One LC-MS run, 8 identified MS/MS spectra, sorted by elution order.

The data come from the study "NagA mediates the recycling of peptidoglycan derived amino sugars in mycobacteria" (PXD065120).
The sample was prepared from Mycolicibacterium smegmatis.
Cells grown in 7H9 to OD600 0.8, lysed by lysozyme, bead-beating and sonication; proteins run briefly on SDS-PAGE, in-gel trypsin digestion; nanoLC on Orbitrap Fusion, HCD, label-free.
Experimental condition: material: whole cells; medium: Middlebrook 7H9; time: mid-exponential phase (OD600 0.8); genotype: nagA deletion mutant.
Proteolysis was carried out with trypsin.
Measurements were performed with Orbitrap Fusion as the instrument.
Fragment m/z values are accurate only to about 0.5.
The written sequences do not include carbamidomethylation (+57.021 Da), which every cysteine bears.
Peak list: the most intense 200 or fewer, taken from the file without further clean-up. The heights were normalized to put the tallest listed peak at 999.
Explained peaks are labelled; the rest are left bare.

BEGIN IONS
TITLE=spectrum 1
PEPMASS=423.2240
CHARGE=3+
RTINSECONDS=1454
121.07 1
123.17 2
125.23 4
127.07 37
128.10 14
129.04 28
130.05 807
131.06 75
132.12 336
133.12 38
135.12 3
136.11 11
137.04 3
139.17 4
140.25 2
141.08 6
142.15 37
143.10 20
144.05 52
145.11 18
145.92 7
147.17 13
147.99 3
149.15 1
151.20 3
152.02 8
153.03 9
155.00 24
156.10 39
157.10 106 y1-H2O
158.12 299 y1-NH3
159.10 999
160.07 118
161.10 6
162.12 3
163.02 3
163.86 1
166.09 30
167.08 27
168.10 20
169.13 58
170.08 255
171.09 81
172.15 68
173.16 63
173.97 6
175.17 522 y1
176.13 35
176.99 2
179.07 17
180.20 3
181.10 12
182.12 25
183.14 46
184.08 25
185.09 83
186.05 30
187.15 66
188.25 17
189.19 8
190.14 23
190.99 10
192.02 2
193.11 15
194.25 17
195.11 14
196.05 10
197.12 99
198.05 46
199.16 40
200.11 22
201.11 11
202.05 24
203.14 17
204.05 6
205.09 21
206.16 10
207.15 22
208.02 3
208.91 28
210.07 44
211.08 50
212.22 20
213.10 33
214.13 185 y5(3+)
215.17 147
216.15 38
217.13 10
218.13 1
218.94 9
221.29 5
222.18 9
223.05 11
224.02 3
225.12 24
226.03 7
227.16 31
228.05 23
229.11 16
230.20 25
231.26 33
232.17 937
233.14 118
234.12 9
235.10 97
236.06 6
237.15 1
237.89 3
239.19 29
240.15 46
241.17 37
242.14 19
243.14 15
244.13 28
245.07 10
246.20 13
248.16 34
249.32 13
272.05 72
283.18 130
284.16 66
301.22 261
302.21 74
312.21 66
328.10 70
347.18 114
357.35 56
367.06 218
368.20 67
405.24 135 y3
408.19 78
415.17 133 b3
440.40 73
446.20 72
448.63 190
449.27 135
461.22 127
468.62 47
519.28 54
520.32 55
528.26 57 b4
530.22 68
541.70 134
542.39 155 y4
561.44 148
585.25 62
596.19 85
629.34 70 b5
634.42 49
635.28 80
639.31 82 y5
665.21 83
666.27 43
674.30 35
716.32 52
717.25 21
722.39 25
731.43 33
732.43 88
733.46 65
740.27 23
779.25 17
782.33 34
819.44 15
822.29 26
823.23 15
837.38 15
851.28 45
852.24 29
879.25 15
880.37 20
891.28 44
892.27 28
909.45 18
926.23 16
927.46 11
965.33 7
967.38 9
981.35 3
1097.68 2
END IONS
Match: REELTPHMVR (fairly high, 90%)
From protein: Siderophore-interacting protein (MSMEI_2452, I7FBN4)
Location: 14-23
Order taken from the database: R1-E3, M8-V9

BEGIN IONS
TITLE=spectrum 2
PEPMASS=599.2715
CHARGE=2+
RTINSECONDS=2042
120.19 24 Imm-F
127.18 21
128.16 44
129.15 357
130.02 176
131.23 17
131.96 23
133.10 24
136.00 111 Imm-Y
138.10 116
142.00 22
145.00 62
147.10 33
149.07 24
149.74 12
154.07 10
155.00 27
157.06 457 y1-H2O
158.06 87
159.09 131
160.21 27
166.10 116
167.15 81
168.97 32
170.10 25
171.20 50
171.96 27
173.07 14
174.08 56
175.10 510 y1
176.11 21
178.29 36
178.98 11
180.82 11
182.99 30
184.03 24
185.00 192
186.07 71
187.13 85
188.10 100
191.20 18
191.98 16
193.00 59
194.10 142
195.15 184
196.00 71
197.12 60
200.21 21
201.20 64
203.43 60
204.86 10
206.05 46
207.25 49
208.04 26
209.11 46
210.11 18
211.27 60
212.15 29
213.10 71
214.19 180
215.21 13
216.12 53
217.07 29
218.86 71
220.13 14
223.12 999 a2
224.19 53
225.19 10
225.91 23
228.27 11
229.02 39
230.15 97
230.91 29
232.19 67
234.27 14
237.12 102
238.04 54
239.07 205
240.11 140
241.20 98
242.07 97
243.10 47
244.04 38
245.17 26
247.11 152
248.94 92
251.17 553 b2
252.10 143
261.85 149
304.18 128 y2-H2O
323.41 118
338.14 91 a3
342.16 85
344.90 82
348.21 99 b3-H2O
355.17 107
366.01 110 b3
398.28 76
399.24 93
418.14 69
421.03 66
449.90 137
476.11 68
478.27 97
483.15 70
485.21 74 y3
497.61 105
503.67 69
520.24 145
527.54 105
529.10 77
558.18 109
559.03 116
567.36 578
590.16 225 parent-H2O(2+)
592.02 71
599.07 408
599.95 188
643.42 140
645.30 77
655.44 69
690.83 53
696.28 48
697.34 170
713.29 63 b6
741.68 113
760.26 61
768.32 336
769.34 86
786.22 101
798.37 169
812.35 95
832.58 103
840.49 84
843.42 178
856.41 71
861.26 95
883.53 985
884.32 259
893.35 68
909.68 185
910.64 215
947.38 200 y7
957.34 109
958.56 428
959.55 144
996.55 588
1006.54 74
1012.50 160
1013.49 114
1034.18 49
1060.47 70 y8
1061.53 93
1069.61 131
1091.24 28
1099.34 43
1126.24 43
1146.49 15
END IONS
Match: HLDAFEYM[+15.9949]R (high, 99%)
From protein: Adenosine deaminase (add, A0QT14)
Location: 195-203
Order taken from the database: A4-E6, Y7-M8

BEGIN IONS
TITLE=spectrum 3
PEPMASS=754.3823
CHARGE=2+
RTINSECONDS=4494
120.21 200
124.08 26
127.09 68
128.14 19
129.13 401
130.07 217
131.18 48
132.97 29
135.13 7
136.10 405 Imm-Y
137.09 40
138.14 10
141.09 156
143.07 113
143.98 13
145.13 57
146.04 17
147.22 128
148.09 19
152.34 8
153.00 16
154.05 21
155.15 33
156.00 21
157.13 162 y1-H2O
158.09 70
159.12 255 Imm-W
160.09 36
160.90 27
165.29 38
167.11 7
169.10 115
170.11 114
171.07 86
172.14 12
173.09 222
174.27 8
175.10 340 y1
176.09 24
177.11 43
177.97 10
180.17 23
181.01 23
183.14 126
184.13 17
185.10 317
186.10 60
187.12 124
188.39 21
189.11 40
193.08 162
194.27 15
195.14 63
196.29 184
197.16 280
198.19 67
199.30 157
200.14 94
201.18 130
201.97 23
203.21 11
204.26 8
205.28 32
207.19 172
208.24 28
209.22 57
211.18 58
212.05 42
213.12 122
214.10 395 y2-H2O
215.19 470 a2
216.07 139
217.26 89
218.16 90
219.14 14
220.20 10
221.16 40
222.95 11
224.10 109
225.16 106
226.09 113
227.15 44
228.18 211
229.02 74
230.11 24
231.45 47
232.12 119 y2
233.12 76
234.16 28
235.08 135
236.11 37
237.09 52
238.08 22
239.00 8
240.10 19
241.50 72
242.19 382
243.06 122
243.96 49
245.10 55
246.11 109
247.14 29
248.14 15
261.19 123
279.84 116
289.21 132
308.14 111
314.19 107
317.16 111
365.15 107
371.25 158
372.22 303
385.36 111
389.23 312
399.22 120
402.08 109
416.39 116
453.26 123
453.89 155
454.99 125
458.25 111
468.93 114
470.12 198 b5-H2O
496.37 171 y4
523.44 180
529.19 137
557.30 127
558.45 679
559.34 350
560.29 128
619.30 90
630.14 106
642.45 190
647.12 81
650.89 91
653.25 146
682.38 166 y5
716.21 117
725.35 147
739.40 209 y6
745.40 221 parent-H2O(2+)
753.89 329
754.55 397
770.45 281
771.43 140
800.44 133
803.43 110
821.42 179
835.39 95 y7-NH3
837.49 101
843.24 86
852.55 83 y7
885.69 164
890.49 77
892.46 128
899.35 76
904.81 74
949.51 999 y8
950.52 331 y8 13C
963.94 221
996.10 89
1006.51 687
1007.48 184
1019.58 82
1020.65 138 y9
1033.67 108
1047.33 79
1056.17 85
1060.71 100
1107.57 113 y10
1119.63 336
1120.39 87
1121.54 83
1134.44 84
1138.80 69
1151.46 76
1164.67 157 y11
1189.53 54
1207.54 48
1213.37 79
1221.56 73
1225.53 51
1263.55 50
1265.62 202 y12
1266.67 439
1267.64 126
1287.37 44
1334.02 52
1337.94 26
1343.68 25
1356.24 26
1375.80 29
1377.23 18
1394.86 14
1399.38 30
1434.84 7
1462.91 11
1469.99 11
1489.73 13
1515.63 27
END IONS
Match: ELTGSAPLGWYTGR (high, 99%)
From protein: Polysaccharide deacetylase family protein (MSMEG_5728, A0R473)
Location: 151-164
Order taken from the database: E1-L2, Y11-T12

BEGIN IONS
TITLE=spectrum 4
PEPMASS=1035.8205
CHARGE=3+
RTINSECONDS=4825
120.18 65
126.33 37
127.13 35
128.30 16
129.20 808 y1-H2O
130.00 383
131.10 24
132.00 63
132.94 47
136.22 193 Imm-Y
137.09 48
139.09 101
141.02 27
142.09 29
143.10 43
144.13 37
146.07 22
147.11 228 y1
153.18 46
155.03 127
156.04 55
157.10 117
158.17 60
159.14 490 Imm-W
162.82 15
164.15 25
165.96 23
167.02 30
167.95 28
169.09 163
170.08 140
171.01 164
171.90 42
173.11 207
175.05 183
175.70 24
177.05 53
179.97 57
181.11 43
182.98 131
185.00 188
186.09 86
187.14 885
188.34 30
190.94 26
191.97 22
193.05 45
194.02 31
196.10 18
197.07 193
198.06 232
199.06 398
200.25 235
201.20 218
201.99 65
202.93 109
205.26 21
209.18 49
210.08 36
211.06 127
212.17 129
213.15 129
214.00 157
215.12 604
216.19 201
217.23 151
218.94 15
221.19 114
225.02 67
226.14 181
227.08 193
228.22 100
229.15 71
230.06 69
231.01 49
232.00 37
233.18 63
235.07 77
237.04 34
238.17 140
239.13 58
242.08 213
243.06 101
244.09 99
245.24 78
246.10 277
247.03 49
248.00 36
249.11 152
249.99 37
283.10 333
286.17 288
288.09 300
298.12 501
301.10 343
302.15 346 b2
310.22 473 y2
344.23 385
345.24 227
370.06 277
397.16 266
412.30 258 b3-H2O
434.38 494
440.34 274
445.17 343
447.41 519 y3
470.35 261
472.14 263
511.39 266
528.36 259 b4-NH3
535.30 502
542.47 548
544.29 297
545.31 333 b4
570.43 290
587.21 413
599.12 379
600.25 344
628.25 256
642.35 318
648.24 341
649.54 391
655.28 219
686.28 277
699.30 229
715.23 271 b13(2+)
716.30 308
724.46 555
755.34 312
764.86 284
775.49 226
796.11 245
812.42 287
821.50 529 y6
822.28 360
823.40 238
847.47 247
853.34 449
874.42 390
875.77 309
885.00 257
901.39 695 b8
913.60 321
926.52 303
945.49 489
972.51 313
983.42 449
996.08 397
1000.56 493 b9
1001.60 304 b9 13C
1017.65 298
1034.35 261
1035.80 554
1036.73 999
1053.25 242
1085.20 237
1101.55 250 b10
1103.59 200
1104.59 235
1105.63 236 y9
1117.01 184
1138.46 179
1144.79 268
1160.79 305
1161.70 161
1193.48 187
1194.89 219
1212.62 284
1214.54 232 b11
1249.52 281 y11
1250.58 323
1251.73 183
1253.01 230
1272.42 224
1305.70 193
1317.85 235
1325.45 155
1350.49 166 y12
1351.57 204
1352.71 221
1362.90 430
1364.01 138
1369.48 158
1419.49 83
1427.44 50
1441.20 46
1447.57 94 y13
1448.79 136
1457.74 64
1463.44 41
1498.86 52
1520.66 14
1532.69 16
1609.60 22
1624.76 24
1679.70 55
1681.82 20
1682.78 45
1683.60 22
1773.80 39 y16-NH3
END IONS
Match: WDKDADGIVTLTLDDPTGSANVMNEHYK (high, 99%)
From protein: 3-hydroxyacyl-CoA dehydrogenase (MSMEG_5720, A0R465)
Location: 8-35
Order taken from the database: W1-D2, K3-D4, A5-I8, T12-L13, G18-S19, A20-V22, M23-E25

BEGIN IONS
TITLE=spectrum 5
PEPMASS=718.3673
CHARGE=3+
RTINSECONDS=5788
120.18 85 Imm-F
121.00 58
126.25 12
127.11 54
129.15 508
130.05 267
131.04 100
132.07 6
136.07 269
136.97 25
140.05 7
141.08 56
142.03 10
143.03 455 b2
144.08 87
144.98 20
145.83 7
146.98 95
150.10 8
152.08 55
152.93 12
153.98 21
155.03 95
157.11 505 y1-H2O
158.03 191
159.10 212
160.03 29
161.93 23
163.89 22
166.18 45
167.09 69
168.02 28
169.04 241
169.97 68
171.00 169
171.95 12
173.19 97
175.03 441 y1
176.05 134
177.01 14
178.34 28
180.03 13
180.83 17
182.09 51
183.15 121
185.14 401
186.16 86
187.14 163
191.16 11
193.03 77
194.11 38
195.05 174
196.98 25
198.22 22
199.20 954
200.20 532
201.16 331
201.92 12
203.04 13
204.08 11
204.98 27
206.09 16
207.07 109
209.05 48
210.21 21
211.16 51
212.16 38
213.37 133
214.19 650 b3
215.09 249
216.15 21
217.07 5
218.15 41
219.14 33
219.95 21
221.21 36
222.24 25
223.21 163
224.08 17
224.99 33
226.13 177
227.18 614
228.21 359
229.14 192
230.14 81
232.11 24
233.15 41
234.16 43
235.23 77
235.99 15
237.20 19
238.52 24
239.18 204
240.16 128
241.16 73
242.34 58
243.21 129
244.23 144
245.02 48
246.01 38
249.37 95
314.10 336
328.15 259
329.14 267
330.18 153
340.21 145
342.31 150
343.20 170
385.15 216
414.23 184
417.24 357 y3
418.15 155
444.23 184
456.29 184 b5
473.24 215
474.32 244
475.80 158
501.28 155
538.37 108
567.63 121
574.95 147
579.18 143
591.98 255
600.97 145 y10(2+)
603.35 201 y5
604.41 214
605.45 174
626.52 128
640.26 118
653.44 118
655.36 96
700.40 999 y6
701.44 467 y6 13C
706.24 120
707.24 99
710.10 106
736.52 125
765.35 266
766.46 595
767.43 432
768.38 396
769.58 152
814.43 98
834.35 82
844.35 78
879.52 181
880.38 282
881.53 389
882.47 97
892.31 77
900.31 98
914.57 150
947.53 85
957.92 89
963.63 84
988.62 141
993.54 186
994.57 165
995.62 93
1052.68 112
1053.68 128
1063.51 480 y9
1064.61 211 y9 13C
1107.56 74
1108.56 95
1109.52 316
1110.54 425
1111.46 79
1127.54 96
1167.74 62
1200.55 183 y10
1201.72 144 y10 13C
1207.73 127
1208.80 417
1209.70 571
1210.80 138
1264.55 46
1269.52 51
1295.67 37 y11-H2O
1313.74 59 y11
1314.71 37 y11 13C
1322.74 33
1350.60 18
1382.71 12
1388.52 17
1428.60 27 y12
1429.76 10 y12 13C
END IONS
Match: AAALEAVVDLHTFDPADLER (high, 99%)
From protein: Methyltransferase, UbiE/COQ5 family protein (MSMEG_1049, A0QRA8)
Location: 226-245
Order taken from the database: L4-E5, A6-V8, T12-D14, A16-D17, L18-E19

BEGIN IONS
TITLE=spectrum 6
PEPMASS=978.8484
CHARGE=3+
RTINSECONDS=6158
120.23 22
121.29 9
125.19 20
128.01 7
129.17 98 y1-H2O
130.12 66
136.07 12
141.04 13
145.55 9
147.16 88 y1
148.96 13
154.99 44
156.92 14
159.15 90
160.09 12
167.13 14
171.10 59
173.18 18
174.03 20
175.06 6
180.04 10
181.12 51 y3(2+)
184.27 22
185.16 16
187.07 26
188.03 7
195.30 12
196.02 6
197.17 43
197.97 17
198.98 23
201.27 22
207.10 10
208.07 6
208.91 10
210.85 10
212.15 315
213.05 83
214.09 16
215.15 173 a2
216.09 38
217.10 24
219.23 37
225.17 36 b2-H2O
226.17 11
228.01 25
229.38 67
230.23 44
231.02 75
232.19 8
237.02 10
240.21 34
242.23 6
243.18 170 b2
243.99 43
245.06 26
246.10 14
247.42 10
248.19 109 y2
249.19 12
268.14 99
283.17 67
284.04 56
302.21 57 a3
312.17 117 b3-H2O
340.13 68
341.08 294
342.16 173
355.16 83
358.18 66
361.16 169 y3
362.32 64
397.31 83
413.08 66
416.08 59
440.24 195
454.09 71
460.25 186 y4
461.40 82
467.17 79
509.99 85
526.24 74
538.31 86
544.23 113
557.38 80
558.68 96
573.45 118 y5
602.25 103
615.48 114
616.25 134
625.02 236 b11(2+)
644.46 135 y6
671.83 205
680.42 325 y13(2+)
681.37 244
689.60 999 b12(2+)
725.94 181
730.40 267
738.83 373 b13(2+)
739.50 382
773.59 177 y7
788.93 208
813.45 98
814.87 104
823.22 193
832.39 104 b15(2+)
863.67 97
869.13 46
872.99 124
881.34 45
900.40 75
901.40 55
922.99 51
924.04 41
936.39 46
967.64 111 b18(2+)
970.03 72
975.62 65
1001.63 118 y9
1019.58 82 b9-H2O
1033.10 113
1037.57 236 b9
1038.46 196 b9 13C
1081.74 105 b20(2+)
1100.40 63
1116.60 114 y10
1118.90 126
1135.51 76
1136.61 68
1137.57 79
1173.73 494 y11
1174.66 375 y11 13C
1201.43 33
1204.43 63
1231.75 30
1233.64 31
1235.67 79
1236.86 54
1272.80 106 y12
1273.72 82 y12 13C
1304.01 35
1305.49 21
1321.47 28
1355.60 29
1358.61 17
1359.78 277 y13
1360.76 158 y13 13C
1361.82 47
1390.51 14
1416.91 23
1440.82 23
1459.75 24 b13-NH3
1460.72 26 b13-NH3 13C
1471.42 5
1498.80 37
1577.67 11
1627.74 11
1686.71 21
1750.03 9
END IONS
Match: ELSIKHDVDPNEVVSVGDEVEALVLTK (high, 99%)
From protein: Small ribosomal subunit protein bS1 (rpsA, A0QYY6)
Location: 67-93
Order taken from the database: E1-L2, S3-D9, P10-N11, E19-V20

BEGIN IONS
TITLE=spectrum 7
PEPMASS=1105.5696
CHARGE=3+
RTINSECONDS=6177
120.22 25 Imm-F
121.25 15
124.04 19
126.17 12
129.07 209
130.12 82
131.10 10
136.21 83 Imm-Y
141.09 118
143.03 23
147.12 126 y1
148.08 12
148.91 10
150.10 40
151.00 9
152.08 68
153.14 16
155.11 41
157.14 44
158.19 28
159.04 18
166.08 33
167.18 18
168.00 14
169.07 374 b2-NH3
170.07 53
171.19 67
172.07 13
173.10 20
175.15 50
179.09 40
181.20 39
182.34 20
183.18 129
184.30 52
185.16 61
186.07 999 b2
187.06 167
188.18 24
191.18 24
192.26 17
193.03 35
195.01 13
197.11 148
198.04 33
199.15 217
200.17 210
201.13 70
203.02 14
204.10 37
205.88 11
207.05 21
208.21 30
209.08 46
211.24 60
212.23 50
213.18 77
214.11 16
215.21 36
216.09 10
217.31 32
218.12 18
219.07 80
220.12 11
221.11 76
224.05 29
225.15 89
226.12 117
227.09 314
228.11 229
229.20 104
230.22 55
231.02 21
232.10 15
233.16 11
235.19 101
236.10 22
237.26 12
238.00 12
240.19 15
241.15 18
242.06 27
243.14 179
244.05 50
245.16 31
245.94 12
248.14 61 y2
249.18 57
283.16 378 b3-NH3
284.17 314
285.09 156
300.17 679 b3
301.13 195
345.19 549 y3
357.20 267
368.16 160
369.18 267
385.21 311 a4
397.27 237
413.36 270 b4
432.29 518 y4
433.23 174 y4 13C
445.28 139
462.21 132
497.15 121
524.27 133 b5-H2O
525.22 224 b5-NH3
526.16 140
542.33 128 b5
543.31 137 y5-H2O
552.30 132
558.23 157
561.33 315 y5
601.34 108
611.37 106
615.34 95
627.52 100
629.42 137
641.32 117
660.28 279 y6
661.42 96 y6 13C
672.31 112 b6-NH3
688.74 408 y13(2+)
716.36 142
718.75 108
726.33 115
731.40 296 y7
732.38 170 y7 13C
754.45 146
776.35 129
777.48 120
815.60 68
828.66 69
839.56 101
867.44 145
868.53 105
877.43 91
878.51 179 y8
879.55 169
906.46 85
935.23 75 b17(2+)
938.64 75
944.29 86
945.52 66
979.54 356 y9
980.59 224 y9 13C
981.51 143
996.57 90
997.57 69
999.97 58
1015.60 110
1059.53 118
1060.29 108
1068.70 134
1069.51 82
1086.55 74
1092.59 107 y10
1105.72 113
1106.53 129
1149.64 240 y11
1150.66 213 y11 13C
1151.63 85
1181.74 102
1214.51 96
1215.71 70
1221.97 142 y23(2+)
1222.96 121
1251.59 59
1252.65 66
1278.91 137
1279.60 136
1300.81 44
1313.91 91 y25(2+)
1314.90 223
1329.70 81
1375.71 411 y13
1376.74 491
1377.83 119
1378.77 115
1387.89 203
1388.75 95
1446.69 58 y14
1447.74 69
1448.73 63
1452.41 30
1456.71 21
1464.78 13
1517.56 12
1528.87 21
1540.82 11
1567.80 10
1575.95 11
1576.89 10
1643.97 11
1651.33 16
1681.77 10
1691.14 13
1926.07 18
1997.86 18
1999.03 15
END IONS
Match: GQNLEFALGYSHPVLIEAPEGITFAVESPTK (high, 99%)
From protein: Large ribosomal subunit protein uL6 (rplF, A0QSG4)
Location: 101-131
Order taken from the database: G1-Q2, A7-L8, G9-E17, P19-E20

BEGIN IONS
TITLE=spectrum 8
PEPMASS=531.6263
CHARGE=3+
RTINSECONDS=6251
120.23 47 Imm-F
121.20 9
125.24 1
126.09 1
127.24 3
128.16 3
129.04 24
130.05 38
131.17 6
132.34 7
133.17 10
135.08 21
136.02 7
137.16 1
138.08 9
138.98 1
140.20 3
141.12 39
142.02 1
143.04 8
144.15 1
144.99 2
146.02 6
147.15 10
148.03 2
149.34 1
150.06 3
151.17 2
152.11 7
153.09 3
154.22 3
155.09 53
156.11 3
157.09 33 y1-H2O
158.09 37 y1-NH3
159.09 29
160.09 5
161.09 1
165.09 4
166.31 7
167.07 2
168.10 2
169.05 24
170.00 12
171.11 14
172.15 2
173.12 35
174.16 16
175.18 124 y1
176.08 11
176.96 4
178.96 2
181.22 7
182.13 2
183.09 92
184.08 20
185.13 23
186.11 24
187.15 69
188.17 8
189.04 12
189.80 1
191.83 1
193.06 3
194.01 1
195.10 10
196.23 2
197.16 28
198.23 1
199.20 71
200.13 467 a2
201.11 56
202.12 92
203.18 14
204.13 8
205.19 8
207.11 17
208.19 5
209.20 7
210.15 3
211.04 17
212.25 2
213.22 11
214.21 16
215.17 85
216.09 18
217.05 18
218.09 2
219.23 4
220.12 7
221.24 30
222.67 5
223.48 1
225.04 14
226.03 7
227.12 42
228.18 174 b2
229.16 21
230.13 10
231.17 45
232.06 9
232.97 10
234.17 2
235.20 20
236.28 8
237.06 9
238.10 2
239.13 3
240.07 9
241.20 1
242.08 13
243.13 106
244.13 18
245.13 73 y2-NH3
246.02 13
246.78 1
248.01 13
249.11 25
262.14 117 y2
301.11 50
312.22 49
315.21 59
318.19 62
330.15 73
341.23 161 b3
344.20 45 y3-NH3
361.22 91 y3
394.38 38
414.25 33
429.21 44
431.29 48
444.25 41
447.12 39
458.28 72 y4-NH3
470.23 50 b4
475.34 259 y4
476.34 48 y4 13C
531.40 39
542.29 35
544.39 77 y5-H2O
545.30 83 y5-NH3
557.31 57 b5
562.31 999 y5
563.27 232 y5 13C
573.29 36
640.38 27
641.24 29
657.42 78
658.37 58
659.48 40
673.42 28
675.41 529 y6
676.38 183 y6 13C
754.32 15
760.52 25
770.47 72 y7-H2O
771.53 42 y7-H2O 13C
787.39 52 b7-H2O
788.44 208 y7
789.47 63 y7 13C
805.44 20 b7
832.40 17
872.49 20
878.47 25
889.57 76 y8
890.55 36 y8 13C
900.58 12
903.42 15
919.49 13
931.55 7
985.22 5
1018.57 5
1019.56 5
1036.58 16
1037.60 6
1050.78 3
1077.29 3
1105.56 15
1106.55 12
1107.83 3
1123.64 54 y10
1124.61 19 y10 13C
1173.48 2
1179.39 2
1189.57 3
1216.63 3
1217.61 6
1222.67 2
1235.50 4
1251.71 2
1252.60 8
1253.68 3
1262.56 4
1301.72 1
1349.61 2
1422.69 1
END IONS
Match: NLLESFTLLSNVSR (high, 99%)
From protein: Fumarate hydratase class II (fumC, A0R2U8)
Location: 366-379
Order taken from the database: N1-L2